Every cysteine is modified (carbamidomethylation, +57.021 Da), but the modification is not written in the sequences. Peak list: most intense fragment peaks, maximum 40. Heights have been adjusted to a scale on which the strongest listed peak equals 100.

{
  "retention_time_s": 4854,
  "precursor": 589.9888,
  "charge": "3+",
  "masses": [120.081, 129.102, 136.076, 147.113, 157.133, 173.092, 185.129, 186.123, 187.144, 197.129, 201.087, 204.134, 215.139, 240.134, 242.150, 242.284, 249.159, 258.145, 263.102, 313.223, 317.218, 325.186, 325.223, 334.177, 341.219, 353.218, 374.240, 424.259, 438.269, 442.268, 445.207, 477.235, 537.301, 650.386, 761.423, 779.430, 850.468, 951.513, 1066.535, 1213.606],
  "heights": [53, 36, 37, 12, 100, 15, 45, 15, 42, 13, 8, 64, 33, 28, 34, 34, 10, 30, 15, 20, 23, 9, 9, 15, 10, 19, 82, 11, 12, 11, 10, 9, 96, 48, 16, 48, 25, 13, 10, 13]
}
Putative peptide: ALGVTLFDTAEIYGLGK
Match probability: 0.99
Other possibilities: -
Modified residues: none | Explained intensity: 91% | Protein: Uncharacterized oxidoreductase Rv2298 (Rv2298, P9WQA7) | Position in protein: 47-63 | Species: Mycobacterium tuberculosis | Order taken from the database: A1-L2
Fragment ions: 157.133 [a2] | 537.301 [y5] | 374.240 [y4] | 204.134 [y2] | 120.081 [imm F] | 779.430 [y7] | 650.386 [y6] | 185.129 [b2] | 187.144 [internal-TL-CO] | 136.076 [imm Y] | 129.102 [y1-H2O] | 242.150 [b3] | 215.139 [internal-TL] | 258.145 [internal-GVT] | 240.134 [internal-GVT-H2O] | 850.468 [y8] | 317.218 [y3] | 313.223 [a4] | 761.423 [y7-H2O] | 263.102 [internal-FD] | 186.123 [y2-H2O] | 173.092 [internal-TA] | 334.177 [internal-IYG] | 197.129 [internal-TL-H2O] | 1213.606 [y11] | 951.513 [y9] | 147.113 [y1] | 442.268 [b5] | 424.259 [b5-H2O] | 1066.535 [y10] | 341.219 [b4] | 477.235 [internal-TLFD] | 201.087 [internal-AE]

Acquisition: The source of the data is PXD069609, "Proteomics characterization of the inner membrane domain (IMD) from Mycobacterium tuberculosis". This one is from Mycobacterium tuberculosis TBR27. Membrane domains of Mycobacterium tuberculosis were separated by sucrose density gradient into the inner membrane domain (IMD) and the conventional plasma membrane-cell wall fraction (PM-CW). Proteomes were compared in biological triplicates. A separate IP experiment used PyrD-HA to purify IMD vesicles, with wild-type as negative control. Membrane fractions pelleted, SDS-PAGE short run, in-gel trypsin digestion; nanoLC on C18 column, 150 min gradient, Q Exactive DDA, HCD. The sample: material: inner membrane domain fraction; medium: Middlebrook 7H9 with OADC. Protein digestion was performed with trypsin. Acquisition was done on Q Exactive.